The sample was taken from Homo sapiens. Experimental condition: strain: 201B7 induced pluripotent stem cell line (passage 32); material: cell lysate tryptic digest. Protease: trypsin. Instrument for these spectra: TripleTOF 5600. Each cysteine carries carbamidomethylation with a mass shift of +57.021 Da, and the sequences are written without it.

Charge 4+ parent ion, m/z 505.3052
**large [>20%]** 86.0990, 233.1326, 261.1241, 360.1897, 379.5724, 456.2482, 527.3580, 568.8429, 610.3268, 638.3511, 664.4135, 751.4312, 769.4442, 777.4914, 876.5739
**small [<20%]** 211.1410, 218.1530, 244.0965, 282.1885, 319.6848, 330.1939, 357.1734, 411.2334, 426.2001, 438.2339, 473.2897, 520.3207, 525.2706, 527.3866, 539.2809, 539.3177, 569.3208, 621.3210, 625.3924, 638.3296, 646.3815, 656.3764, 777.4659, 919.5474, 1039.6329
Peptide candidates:
* QDLVISLLPYVLHPLVAK, probability 0.99
Modified residues: none; Molecular formula: C97H160N22O24; Explained intensity: 68%; Cleavages seen: 12 of 17; Species: Homo sapiens; Order not shown by the fragments: Q1-D2, S6-L7, P14-V16, A17-K18
Fragment assignments:
imm L/I 86.10
y2 218.15
b2 244.10
int PY 261.12
b3 357.17
y10 3+ 379.57
b4-H2O 438.23
b4 456.25
y9 2+ 520.32
y5 527.36
y10 2+ 568.84
b5 569.32
y11 2+ 625.39
b6-H2O 638.35
y6 664.41
b7-H2O 751.43
b7 769.44
y7 777.49
y8 876.57
y9 1039.63